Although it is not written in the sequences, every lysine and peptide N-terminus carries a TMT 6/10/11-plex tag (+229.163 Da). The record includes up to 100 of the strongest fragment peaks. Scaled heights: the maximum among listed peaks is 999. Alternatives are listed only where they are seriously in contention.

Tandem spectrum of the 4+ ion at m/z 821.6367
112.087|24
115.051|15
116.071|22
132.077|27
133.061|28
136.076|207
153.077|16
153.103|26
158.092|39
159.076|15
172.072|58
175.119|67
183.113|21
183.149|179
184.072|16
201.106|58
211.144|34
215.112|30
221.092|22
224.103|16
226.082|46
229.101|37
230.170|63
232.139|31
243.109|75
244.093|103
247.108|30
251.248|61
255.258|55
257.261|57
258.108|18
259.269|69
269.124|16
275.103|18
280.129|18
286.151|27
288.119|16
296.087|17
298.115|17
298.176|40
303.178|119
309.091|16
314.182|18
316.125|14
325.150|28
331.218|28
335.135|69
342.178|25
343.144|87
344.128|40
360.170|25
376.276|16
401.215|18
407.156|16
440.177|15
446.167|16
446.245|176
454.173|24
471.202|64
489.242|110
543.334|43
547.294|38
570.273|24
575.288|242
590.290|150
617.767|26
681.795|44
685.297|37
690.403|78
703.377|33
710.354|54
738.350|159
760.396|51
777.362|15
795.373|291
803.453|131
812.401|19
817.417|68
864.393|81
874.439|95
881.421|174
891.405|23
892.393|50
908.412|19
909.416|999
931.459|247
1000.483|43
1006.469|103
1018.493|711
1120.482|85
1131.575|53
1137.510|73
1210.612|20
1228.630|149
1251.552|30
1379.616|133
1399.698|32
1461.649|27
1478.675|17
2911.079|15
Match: TDEYGNPMNQVDQYGNPISGGGGLTGEAGR (99%)
Mods: only the fixed ones
Share of listed intensity explained: 83%
Bonds covered: 25 of 29
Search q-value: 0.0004
Protein's organism: Pisum sativum
Neutral mass: 3282.518 Da
Order taken from the database: D12-Y14, G15-N16, G26-E27
Annotation:
112.09 immonium R-NH3
115.05 internal GG
136.08 immonium Y
158.09 y1-NH3
159.08 internal TG
172.07 internal GN
175.12 y1
183.15 internal PI-CO
201.11 internal PM-CO
211.14 internal PI
215.11 y2-NH3
221.09 internal YG
229.10 internal PM
230.17 cleaved tag
232.14 y2
243.11 internal NQ
244.09 internal DQ
258.11 internal GEA
269.12 internal GNP
286.15 y3-NH3
288.12 internal TGE
298.18 internal PIS
303.18 y3
331.22 b1
335.14 internal YGN
342.18 internal NQV
343.14 internal NPM
407.16 internal DQY
446.25 b2
471.20 internal PMNQ
489.24 y5
547.29 a3
570.27 internal PMNQV
575.29 b3
590.29 y6
685.30 internal PMNQVD
703.38 y7
710.35 a4
738.35 b4
760.40 y8
777.36 b5-H2O
795.37 b5
817.42 y9
874.44 y10
881.42 a6
891.41 b6-H2O
892.39 b6-NH3
909.42 b6
931.46 y11
1000.48 y12-H2O
1006.47 b7
1018.49 y12
1120.48 b8-NH3
1131.58 y13
1137.51 b8
1210.61 y14-H2O
1228.63 y14
1251.55 b9
1379.62 b10
1399.70 y16
1461.65 b11-NH3
1478.68 b11

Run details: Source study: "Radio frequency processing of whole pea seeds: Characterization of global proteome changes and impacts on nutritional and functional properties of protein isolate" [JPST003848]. Source species: Lathyrus oleraceus subsp. oleraceus. Sample conditions: material: seed protein isolate. The enzyme used for digestion was trypsin. Measurements were performed with Q Exactive as the instrument.